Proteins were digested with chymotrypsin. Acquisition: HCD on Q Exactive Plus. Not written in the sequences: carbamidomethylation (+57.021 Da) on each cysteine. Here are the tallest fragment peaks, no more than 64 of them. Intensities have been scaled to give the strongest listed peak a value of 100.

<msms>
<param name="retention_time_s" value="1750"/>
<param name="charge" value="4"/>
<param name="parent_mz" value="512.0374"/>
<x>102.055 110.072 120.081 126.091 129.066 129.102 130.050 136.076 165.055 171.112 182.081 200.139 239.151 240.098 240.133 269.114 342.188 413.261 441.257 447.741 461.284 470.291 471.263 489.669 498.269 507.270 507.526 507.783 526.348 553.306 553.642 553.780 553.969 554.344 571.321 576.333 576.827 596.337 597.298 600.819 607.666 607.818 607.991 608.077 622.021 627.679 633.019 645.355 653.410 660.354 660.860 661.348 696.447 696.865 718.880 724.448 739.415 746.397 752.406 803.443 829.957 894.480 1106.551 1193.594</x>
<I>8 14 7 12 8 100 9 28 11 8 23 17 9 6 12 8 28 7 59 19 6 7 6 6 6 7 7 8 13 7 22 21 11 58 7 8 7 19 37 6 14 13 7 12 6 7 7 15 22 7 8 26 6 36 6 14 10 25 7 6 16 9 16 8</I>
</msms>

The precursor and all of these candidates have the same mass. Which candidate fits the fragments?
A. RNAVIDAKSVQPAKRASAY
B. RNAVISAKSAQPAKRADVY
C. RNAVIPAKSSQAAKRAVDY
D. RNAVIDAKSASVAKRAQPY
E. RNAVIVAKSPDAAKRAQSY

E, namely RNAVIVAKSPDAAKRAQSY.

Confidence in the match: very strong, 99%
Identified fragments:
  136.08 immonium Y
  171.11 int AV
  182.08 y1
  200.14 int AK
  269.11 y2
  342.19 b3
  413.26 a4
  441.26 b4
  447.74 y8(2+)
  461.28 b9-H2O(2+)
  470.29 b9(2+)
  507.53 precursor-H2O(4+)
  507.78 precursor-NH3(4+)
  526.35 a5
  553.78 y10(2+)
  554.34 b5
  576.33 b11(2+)
  597.30 y11(2+)
  622.02 b18(3+)
  653.41 b6
  661.35 y12(2+)
  696.45 a7
  696.87 y13(2+)
  724.45 b7
  746.40 y14(2+)
  752.41 y6
  894.48 y8
  1106.55 y10
  1193.59 y11